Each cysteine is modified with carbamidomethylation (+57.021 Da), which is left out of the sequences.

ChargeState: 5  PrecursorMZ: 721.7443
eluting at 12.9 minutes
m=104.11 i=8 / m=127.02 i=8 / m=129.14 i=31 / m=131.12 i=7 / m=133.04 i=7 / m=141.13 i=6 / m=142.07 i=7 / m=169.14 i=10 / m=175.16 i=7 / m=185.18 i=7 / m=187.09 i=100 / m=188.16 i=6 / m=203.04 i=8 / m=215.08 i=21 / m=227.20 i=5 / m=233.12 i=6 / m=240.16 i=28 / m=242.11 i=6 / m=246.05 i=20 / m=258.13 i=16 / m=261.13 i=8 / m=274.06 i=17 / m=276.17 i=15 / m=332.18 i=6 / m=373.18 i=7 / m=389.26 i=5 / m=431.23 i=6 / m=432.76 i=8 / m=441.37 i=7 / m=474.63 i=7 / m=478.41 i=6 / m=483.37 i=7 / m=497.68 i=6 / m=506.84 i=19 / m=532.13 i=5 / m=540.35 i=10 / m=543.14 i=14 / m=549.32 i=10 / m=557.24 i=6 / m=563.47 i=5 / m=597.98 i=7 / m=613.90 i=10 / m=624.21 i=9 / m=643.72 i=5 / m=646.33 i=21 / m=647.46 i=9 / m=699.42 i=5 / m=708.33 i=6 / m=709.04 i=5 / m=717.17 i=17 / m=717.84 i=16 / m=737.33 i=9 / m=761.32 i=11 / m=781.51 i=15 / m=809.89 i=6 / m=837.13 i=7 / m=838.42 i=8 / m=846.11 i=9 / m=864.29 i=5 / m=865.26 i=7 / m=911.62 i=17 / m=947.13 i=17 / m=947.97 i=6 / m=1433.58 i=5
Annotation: imm. M (104.11), y1-H2O (129.14), a2 (187.09), b2 (215.08), y2-H2O (258.13), y4²⁺ (274.06), y2 (276.17), y3-H2O (373.18), b9²⁺ (540.35), b10²⁺ (613.90), y5 (646.33), y5 M+1 (647.46), b6-NH3 (708.33), y13²⁺ (717.84), y6 (761.32), b7 (838.42)
Proposed peptide: DVMQNHLLQM[Oxidation]LCLVAMEKPASTDSDDVRDEK, probability 50% or DVMQNHLLQMLCLVAM[Oxidation]EKPASTNSDDVRDEK picked at isotope +1, probability 45%
The fragments do not clearly separate these candidates.

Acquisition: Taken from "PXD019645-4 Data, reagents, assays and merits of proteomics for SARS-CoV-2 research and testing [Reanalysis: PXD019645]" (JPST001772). Spectral libraries for DIA and PRM assays of viral proteins were also generated. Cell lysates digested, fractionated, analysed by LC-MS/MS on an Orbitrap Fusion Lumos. The peptides result from digestion with trypsin. Tandem mass spectra were obtained on Orbitrap Fusion Lumos. MS2 resolution: low (0.5 m/z tolerance).